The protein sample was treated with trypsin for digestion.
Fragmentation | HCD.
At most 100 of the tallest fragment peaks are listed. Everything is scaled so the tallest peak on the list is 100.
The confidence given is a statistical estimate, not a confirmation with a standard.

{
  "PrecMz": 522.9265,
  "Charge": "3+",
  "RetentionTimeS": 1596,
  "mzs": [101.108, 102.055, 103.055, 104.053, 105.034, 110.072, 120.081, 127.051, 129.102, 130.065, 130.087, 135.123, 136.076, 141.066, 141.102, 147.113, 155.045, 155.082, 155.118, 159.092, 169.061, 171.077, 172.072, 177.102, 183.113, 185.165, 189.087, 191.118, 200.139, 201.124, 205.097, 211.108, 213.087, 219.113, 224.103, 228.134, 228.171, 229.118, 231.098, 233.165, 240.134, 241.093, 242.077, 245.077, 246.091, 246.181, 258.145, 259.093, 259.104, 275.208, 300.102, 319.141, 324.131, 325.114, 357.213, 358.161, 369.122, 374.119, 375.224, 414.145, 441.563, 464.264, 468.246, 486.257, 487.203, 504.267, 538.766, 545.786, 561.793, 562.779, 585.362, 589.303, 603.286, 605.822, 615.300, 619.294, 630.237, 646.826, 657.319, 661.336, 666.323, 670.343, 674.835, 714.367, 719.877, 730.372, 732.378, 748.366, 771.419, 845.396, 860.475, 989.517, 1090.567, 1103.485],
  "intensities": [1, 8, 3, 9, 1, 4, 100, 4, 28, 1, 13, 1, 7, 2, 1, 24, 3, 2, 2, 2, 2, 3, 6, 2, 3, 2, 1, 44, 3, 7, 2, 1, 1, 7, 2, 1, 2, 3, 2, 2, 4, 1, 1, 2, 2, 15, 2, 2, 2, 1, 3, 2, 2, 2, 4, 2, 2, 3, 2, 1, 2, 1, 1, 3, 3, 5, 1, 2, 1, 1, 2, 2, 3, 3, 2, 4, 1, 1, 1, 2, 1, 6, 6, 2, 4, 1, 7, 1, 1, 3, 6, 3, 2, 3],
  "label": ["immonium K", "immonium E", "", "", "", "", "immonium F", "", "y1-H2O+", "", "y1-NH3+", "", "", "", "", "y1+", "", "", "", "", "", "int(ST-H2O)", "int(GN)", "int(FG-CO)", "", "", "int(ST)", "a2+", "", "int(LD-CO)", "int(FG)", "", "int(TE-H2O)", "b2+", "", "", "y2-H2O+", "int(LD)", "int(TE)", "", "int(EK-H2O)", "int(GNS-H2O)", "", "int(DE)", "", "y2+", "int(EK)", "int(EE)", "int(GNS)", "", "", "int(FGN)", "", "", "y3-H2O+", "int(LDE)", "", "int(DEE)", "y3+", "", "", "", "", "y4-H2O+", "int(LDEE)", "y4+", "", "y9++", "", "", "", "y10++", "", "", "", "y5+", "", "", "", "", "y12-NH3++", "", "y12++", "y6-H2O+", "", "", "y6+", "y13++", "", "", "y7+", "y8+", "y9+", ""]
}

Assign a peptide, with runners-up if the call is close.
#1 AFGNSTEKLDEEVK, probability 99%

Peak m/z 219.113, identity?
m/z 219.113: b2+, the first 2 residues (AF), charge 1+.

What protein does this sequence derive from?
Ubiquitin carboxyl-terminal hydrolase 16 (Usp16, Q99LG0), residues 325 to 338.

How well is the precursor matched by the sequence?
Error +0.2 ppm vs. calculated m/z 522.9264.

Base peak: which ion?
m/z 120.081, ion immonium F, the immonium ion of phenylalanine.